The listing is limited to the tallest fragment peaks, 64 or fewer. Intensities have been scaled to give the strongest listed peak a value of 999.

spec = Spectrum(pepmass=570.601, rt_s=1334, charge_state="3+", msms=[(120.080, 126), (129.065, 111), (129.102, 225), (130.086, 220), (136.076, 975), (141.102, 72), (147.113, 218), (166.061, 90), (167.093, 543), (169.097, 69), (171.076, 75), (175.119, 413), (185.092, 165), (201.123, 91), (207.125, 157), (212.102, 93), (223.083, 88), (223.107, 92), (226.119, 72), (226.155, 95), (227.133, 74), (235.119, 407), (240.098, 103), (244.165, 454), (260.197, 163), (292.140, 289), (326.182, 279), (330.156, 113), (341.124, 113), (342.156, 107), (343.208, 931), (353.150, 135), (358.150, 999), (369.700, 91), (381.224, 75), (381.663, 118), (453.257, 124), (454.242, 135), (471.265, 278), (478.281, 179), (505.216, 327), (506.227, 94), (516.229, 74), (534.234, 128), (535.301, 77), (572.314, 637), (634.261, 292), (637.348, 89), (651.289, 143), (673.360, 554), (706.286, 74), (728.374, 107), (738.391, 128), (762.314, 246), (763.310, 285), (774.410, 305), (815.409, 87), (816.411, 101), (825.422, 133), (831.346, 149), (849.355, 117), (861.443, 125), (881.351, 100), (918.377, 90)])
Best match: YH(+57.02)FEQSSTTTQPAR
How sure: 35%
Alternatives: (+57.02)-YHFEQSSTTTQPAR 35%
Observed mass: 1708.781 Da
Fragment annotation under the best match:
m/z 358.150: b(2)
m/z 136.076: immonium Y
m/z 343.208: y(3)
m/z 572.314: y(5)
m/z 673.360: y(6)
m/z 175.119: y(1)
m/z 505.216: b(3)
m/z 774.410: y(7)
m/z 634.261: b(4)
m/z 326.182: y(3)-NH3
m/z 471.265: y(4)
m/z 762.314: b(5)
m/z 831.346: b(6)-H2O
m/z 454.242: y(4)-NH3
m/z 120.080: immonium F
m/z 861.443: y(8)
m/z 453.257: y(4)-H2O
m/z 381.663: b(5)^2
m/z 849.355: b(6)
m/z 330.156: a(2)
m/z 342.156: int H(+57.02)F
m/z 918.377: b(7)-H2O
m/z 141.102: int PA-CO
m/z 226.119: int QP
m/z 169.097: int PA

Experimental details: Origin (species): Escherichia coli. Digested with trypsin. For these measurements the instrument was Q Exactive and fragmentation was done by HCD.